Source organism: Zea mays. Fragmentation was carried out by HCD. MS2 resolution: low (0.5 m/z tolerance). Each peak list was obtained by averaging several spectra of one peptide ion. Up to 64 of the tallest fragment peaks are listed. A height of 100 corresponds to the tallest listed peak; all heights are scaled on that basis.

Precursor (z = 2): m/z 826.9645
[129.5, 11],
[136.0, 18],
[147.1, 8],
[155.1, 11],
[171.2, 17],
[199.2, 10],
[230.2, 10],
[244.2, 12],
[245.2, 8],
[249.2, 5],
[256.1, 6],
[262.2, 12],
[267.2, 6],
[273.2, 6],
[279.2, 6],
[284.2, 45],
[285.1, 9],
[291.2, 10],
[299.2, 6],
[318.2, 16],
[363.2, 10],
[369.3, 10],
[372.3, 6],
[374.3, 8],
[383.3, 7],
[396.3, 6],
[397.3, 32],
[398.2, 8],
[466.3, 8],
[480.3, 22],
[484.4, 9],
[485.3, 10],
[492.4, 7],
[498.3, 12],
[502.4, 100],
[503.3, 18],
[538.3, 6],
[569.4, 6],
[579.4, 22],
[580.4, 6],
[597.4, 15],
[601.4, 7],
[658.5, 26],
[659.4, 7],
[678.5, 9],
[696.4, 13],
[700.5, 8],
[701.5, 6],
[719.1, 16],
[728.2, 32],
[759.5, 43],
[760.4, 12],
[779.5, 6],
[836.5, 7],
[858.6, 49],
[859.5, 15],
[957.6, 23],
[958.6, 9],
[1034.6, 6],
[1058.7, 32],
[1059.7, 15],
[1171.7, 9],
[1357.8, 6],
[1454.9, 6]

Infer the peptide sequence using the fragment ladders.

Since the precursor at m/z 826.9645 has charge 2+, its neutral mass is 1651.914 Da.

Stepping through the y ions from the C-terminus, beginning from water plus a proton (19.018):
y1 147.1: +128.1 = K/Q
y3 291.2: +144.1 = possibly G + S (order not shown)
y5 502.4: +211.2 = possibly N + P (order not shown)
y6 601.4: +99.0 = V
y7 658.5: +57.1 = G
y8 759.5: +101.0 = T
y9 858.6: +99.1 = V
y10 957.6: +99.0 = V
y11 1058.7: +101.1 = T
y12 1171.7: +113.0 = L/I
y(n) 1357.8: +186.1 = possibly W, or A + D, or E + G, or S + V (order not shown)
y(n) 1454.9: +97.1 = P
From the last y ion to the whole peptide (MH+): 198.0 = possibly P + T, or V + V (order not shown)

b ions: N-terminus first, starting mass one proton (1.007):
b2 199.2: +198.2 = possibly P + T, or V + V (order not shown)
b(n) 696.4: +497.2 = a gap that this step does not resolve

Result: [gap 198.2]P[gap 186.1]LTVVTGV[gap 211.2][gap 144.1](K/Q), incomplete where a mass is shown. Leu and Ile weigh the same, so both are written L.

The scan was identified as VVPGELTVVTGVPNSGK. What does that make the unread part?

Gap 198.2 -> VV (198.137)
Gap 186.1 -> GE (186.064)
Gap 211.2 -> PN (211.096)
Gap 144.1 -> SG (144.053)
Whole peptide: calculated 1651.914 Da, measured 1651.914.

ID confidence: 0.99
Annotated peaks: 147.1 y1 | 291.2 y3 | 502.4 y5 | 601.4 y6 | 658.5 y7 | 759.5 y8 | 858.6 y9 | 957.6 y10 | 1058.7 y11 | 1171.7 y12 | 1357.8 y14 | 1454.9 y15 | 728.2 y15^2 | 199.2 b2 | 696.4 b7 | 273.2 y3-18 | 484.4 y5-18 | 485.3 y5-17 | 719.1 y15-18^2 | 279.2 b3-17 | 678.5 b7-18 | 1034.6 b11-18 | 171.2 a2 | 503.3 y5 13C | 659.4 y7 13C | 760.4 y8 13C | 859.5 y9 13C | 958.6 y10 13C | 1059.7 y11 13C